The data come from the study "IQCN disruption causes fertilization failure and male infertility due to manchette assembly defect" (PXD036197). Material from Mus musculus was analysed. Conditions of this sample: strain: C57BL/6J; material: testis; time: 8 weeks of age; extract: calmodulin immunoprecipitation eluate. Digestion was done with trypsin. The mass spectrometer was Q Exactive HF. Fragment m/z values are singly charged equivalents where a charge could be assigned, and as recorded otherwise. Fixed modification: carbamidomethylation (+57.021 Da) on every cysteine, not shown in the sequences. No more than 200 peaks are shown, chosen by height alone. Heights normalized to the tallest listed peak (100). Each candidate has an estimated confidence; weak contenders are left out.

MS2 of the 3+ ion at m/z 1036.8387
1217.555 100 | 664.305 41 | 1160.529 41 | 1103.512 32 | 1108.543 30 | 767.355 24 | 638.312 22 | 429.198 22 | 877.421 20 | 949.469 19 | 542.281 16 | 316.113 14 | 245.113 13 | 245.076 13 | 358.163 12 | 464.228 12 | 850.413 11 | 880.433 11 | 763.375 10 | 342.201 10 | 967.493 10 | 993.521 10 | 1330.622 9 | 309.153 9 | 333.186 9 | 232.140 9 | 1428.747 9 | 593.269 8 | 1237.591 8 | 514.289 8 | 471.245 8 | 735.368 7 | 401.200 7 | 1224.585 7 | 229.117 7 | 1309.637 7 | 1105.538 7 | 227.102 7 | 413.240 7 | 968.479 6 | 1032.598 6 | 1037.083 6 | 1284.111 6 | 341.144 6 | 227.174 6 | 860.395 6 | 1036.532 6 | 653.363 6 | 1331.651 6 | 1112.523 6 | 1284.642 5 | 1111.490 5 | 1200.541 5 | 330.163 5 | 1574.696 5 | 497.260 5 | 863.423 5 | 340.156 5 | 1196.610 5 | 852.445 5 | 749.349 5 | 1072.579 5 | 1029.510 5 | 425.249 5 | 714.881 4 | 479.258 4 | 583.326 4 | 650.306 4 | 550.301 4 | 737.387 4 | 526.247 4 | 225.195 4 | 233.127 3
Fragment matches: [(232.140, "y2+ +GR"), (333.186, "y3+ +T"), (464.228, "y4+ +M"), (593.269, "y5+ +E"), (664.305, "y6+ +A"), (763.375, "y7+ +V"), (877.421, "y8+ +N"), (1103.512, "y10+ +PE"), (1160.529, "y11+ +G"), (1217.555, "y12+ +G"), (1574.696, "y15+ +DEL"), (1284.111, "y24++"), (429.198, "b4+"), (542.281, "b5+ +L"), (860.395, "y8-NH3+"), (1200.541, "y12-NH3+"), (1331.651, "y25-H2O++"), (401.200, "a4+"), (514.289, "a5+"), (227.102, "int PE"), (227.174, "int LI"), (229.117, "int DL"), (245.076, "int ED"), (309.153, "int PPN"), (316.113, "int AED"), (330.163, "int TLD"), (341.144, "int PEN"), (342.201, "int LID"), (358.163, "int EDL"), (471.245, "int LDEL"), (638.312, "int PPNTLD")]
Assignment: LAEDLPPNTLDELIDELGGPENVAEMTGR (99%)
Elemental formula: C132H214N34O50S; Error: -0.8 ppm; Intensity explained: 61%; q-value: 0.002; Organism: Mus musculus; Measured neutral mass: 3107.494 Da; Residues the ladder does not order: L1-D4, P6-I14, D15-L17, P20-E21, G28-R29